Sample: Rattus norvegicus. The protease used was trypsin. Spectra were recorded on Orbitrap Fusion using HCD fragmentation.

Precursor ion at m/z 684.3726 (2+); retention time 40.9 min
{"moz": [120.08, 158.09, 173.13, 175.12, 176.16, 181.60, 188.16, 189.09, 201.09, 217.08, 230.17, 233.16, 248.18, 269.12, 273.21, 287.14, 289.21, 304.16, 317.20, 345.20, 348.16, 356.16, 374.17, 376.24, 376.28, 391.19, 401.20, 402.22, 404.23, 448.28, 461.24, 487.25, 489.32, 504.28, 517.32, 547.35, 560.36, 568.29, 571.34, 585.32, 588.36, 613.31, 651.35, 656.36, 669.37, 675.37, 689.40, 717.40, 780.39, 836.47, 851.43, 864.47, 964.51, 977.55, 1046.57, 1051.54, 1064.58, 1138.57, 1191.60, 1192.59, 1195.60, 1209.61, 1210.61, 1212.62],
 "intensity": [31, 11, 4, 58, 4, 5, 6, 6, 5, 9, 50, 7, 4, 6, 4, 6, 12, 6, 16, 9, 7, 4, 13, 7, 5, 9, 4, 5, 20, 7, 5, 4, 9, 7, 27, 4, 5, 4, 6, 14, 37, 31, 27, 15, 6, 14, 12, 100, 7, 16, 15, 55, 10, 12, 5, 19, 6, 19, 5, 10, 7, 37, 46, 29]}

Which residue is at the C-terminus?
Arginine (R).

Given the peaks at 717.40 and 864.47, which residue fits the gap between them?
Difference 147.07, in line with phenylalanine (F) (residue mass 147.07).

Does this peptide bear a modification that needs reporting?
Modified: yes (a TMT 6/10/11-plex tag on the N-terminus).

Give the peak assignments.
{"175.12": "y1 +R", "304.16": "y2 +E", "391.19": "y3 +S", "504.28": "y4 +I", "651.35": "y5 +F", "780.39": "y6 +E", "851.43": "y7 +A", "964.51": "y8 +L", "1051.54": "y9 +S", "317.20": "b1 +(+229.16)-S", "404.23": "b2 +S", "517.32": "b3 +L", "588.36": "b4 +A", "717.40": "b5 +E", "864.47": "b6 +F", "977.55": "b7 +I", "1064.58": "b8 +S", "158.09": "y1-NH3", "287.14": "y2-NH3", "374.17": "y3-NH3", "487.25": "y4-NH3", "1046.57": "b8-H2O", "289.21": "a1", "376.24": "a2", "489.32": "a3", "560.36": "a4", "689.40": "a5", "836.47": "a6", "675.37": "parent-H2O²⁺", "189.09": "int. SE-CO", "201.09": "int. AE", "217.08": "int. SE", "348.16": "int. AEF", "401.20": "int. SLAE", "461.24": "int. LAEF", "120.08": "immonium F", "230.17": "whole tag"}

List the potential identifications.
1. (+229.16)-SSLAEFISER - 0.99